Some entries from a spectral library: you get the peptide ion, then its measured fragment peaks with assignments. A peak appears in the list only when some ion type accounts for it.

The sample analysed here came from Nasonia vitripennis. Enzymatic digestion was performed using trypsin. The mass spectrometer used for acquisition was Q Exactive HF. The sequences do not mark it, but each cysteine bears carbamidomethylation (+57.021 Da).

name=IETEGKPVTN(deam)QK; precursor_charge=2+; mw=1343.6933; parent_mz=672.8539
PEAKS
129.102 [100] "y1-H2O"
130.087 [9] "y1-NH3"
147.112 [17] "y1"
186.123 [27] "int(GK)"
215.139 [63] "a2"
243.134 [64] "b2"
257.160 [27] "y2-H2O"
258.144 [47] "y2-NH3"
275.172 [55] "y2"
344.181 [11] "b3"
551.793 [29] "y10²⁺"
658.330 [14] "b6"
664.343 [12] "parent-NH3²⁺"
687.369 [61] "y6"
872.484 [15] "y8"
1001.530 [10] "y9"
1070.529 [33] "b10"
1102.573 [32] "y10"
//
Posterior probability: 99%